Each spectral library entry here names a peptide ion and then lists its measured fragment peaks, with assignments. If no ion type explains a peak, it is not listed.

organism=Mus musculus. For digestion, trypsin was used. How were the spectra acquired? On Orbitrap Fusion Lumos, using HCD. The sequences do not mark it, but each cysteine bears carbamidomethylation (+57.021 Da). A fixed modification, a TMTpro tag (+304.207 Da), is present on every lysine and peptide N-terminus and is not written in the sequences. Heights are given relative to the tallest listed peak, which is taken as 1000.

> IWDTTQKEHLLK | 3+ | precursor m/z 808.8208
```text
305.215: 647 "cleaved tag"
390.304: 509 "a1"
418.299: 1000 "b1"
451.320: 906 "y1"
564.404: 781 "y2"
604.378: 174 "b2"
677.489: 500 "y3"
688.451: 85 "y6^2+"
719.405: 600 "b3"
741.435: 163 "b7^2+"
805.956: 303 "b8^2+"
814.548: 511 "y4"
820.456: 126 "b4"
853.529: 301 "y9^2+"
874.486: 552 "b9^2+"
921.502: 101 "b5"
931.029: 233 "b10^2+"
943.590: 177 "y5"
987.570: 205 "b11^2+"
1004.081: 286 "y11^2+"
1049.558: 110 "b6"
```
ID confidence: near certain, 99%